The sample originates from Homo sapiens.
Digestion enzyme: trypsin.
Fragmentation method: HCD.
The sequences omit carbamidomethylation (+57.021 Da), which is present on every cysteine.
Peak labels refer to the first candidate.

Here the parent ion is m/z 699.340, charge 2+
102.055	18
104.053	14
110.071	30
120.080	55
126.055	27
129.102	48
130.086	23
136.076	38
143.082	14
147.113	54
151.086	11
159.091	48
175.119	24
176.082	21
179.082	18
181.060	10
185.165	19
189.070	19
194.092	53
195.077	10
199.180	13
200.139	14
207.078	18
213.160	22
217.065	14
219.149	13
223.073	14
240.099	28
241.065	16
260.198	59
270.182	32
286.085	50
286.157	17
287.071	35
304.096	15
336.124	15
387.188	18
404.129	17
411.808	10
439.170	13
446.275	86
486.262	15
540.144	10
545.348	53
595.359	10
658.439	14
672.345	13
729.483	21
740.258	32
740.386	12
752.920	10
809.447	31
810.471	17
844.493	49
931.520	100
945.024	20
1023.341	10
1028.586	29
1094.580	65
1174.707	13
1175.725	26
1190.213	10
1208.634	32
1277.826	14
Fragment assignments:
ion	m/z
y(8)	931.52
y(3)	446.28
y(9)	1094.58
y(2)	260.20
y(1)	147.11
y(4)	545.35
b(2)-H2O	286.09
y(7)	844.49
y(1)-H2O	129.10
W immonium	159.09
Y immonium	136.08
b(2)-NH3	287.07
b(6)	740.26
y(10)	1208.63
b(2)-CH4SO	240.10
y(1)-NH3	130.09
int. IV	213.16
int. IV-CO	185.17
int. SDAI	387.19
int. VW	286.16
b(2)	304.10
M immonium	104.05
y(5)	658.44
a(3)	439.17
Sequence: [+42.0106]-M[+15.9949]NYSDAIVWLK (confident, 99%)
PTMs: acetylation on the N-terminus and oxidation on M1
Elemental formula: C64H96N14O19S
Matched intensity: 56%
Residues the ladder does not order: D5-A6